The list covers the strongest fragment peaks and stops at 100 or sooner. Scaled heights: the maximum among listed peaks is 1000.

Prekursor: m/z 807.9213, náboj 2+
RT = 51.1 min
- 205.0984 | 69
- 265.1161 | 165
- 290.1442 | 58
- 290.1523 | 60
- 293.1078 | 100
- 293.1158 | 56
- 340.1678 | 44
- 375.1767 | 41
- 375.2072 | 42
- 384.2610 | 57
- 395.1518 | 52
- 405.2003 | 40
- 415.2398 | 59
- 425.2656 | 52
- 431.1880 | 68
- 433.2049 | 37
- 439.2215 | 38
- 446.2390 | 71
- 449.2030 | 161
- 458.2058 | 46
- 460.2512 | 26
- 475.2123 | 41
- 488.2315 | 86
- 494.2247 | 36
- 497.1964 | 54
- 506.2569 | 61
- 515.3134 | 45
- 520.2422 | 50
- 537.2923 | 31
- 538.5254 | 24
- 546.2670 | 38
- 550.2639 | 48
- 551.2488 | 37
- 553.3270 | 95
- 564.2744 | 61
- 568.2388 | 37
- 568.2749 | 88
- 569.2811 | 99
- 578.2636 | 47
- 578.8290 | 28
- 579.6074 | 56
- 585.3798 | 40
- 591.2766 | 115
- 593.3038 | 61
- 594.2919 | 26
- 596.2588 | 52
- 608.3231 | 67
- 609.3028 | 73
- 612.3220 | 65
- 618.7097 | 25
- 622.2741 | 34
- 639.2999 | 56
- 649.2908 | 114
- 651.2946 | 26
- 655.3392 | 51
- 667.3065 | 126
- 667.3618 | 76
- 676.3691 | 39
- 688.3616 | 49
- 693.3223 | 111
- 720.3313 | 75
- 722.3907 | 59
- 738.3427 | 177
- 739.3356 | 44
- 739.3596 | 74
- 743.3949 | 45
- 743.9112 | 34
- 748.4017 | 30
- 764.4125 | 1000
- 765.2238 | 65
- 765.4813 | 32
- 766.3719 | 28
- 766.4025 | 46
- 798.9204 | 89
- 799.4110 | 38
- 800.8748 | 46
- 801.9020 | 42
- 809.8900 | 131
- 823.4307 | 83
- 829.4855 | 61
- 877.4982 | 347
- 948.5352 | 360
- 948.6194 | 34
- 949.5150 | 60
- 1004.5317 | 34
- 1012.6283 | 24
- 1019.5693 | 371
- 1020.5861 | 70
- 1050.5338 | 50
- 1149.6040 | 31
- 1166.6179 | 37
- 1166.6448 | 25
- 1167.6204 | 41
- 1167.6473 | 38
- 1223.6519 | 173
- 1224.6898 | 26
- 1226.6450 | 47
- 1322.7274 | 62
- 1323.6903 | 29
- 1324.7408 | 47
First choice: EYVGFAALPNQLHR 0.99
Modified residues: none
Elemental formula: C74H111N21O20
Calculated mass: 1613.8314 Da
Error: -2.1 ppm
Explained intensity: 50%
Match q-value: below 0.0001
Species: Homo sapiens
Order not fixed by the main ion series: L12-R14
Matched peaks:
ion	m/z
internal GF	205.0984
a2	265.1161
b2	293.1158
y3	425.2656
b4-H2O	431.1880
b4	449.2030
y4	553.3270
b5-H2O	578.2636
b6-H2O	649.2908
b6	667.3065
y5	667.3618
b7-H2O	720.3313
b7	738.3427
y13^2	743.3949
y6	764.4125
parent-H2O^2	798.9204
parent-NH3^2	799.4110
y7	877.4982
y8	948.5352
y9	1019.5693
y10-NH3	1149.6040
y10	1166.6448
y11	1223.6519
y12	1322.7274

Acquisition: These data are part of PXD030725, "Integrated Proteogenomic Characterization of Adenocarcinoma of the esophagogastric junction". The analysed material came from Homo sapiens. Sample conditions: material: esophagogastric junction tissue. Proteolysis: trypsin. Recorded on autoflex.